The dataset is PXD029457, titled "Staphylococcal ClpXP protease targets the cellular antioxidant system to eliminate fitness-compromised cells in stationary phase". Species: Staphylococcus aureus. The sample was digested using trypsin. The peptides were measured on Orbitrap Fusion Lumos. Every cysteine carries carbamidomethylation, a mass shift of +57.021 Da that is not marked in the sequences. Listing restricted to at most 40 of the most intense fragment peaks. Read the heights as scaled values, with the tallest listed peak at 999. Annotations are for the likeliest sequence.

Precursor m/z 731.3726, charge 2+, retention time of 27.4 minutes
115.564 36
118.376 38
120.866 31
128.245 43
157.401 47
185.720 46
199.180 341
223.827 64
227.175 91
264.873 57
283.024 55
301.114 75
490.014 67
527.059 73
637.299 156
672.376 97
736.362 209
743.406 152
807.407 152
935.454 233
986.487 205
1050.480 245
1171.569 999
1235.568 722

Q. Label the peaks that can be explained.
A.
637.299	y5
736.362	y6 +V
807.407	y7 +A
935.454	y8 +Q
1050.480	y9 +D
1235.568	y11 +GQ
227.175	b2 +II
743.406	y7-CH4SO
986.487	y9-CH4SO
1171.569	y11-CH4SO
199.180	a2
301.114	internal GQD

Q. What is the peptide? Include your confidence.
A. IIGQDQAVEM[+15.9949]VSR [0.99]